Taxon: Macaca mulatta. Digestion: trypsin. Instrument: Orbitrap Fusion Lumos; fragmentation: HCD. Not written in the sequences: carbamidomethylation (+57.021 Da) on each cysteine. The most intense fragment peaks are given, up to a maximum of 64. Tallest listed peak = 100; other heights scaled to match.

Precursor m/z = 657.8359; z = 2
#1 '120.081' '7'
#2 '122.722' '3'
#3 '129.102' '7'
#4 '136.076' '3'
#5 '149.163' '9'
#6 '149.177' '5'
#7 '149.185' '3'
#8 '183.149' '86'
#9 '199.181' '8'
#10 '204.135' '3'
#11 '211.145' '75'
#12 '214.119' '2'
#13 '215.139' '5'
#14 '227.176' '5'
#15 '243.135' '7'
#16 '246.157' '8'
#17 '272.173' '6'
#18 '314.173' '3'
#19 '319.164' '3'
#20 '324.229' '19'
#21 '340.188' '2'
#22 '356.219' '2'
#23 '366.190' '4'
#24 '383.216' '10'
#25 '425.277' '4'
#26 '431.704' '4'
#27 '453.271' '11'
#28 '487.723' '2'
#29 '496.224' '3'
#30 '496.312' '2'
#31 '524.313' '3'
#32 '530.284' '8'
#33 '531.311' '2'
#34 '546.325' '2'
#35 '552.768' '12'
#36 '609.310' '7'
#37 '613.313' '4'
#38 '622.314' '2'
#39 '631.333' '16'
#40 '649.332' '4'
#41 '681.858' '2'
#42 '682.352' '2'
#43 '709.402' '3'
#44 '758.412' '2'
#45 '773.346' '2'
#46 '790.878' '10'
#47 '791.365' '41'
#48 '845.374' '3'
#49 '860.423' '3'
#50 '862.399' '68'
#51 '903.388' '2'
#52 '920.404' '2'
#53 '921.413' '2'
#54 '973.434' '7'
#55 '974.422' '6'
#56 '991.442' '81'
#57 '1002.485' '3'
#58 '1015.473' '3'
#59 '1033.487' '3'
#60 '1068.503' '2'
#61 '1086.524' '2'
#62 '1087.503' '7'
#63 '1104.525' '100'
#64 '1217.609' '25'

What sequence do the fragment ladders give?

From precursor m/z 657.8359 and charge 2+, the neutral mass comes to 1313.657 Da.

y ions in order from the C-terminus, measured from water plus a proton (19.018):
y2 246.157: +227.139 = perhaps A + R, or L/I + N, or Q + V (order unknown)
y3 383.216: +137.059 = H
y4 530.284: +147.068 = F
y5 631.333: +101.049 = T
y6 791.365: +160.032 = C(+57.02)
y7 862.399: +71.034 = A
y8 991.442: +129.043 = E
y9 1104.525: +113.083 = L/I
y10 1217.609: +113.084 = L/I
Beyond the last y ion, up to the whole peptide (MH+): 97.06 = P

b series, read from the N-terminus, starting from a proton (1.007):
b2 211.145: +210.138 = perhaps L/I + P (order unknown)
b3 324.229: +113.084 = L/I
b4 453.271: +129.042 = E
b5 524.313: +71.042 = A

These singly charged ions give only part of the sequence: PLLEACTFH{227.139}. Each L may be isoleucine.

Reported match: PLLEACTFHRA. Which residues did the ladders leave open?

RA accounts for the 227.139 gap (calc. 227.138).
Calculated mass 1313.655 Da; observed 1313.657 Da.

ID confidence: 99%
Fragment annotation: imm. F at 120.081; a2 at 183.149; internal LL-CO at 199.181; b2 at 211.145; internal LE-CO at 215.139; internal LL at 227.176; internal LE at 243.135; y2 at 246.157; internal LEA at 314.173; b3 at 324.229; internal LLE at 356.219; y3-NH3 at 366.190; y3 at 383.216; a4 at 425.277; y7++ at 431.704; b4 at 453.271; y8++ at 496.224; a5 at 496.312; b5 at 524.313; y4 at 530.284; y9++ at 552.768; y10++ at 609.310; b10++ at 613.313; y5 at 631.333; y6-H2O at 773.346; y6 at 791.365; y7-NH3 at 845.374; y7 at 862.399; y8-H2O at 973.434; y8-NH3 at 974.422; y8 at 991.442; y9-H2O at 1086.524; y9-NH3 at 1087.503; y9 at 1104.525; y10 at 1217.609